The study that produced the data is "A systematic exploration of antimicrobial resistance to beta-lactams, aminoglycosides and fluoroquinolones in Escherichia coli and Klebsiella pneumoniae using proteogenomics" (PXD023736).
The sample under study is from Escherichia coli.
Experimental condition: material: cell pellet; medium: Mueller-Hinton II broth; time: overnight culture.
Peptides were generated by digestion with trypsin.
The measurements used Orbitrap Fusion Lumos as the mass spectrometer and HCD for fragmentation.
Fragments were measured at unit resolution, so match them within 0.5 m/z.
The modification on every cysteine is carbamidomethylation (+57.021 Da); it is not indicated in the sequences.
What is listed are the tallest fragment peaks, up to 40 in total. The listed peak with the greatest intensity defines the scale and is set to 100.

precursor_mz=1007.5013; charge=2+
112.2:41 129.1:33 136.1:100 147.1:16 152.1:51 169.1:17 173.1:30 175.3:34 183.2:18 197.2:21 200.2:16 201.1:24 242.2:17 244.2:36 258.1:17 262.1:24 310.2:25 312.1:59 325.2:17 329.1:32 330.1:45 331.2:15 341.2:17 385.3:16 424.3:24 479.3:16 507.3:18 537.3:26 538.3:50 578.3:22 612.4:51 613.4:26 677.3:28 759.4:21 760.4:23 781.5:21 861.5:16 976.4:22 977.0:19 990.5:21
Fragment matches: y1+ +R (175.3), y5+ (612.4), y6+ +F (759.4), b2+ +TV (201.1), b3+ +Q (329.1), y3-NH3+ (385.3), b2-H2O+ (183.2), b3-NH3+ (312.1), a2+ (173.1), y5+ iso1 (613.4)
Putative peptide: TVQVDDSSQSAHFPLQVR (confidence 90%)
Formula: C86H136N26O30
Calculated mass: 2012.9916 Da
Error: -1.7 ppm
Matched intensity: 28%
Cleavages seen: 5 of 17
Taxon: Escherichia coli